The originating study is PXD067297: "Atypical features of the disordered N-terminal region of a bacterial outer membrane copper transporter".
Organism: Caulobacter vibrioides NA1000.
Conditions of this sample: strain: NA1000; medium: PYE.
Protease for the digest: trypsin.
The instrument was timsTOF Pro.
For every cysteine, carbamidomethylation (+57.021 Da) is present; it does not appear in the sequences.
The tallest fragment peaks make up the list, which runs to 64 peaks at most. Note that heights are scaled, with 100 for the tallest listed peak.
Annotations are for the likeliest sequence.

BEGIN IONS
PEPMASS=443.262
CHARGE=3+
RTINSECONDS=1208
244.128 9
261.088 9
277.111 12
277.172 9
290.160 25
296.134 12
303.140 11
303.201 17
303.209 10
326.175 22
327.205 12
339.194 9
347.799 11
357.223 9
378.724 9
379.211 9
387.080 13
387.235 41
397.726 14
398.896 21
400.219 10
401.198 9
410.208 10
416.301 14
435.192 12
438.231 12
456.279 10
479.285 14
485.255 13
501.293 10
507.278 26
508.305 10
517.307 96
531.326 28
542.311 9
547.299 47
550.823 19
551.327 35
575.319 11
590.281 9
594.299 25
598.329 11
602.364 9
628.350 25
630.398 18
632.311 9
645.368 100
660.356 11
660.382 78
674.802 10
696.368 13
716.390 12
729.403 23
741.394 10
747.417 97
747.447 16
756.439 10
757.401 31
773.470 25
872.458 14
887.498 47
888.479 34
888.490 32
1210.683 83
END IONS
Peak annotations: 327.205: b3, 378.724: y7-NH3++, 387.235: y7++, 397.726: b7-NH3++, 456.279: internal VLDK, 501.293: y9++, 517.307: y5, 542.311: y10-NH3++, 550.823: y10++, 628.350: y6-NH3, 645.368: y6, 756.439: y7-NH3, 773.470: y7, 888.490: y8, 1210.683: y11-H2O
Proposed peptide: VQVLDKQGATIR
Chance of being right: 0.99
Other candidates: none in contention
Mods: none
Elemental formula: C57H102N18O18
Theoretical neutral mass: 1326.7619 Da
Cleavages seen: 6 of 11
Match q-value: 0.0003
Protein: TonB-dependent outer membrane receptor ChvT (chvT, A0A0H3CCA6)
Protein's organism: Caulobacter vibrioides
Order not fixed by the main ion series: V1-Q2, G8-R12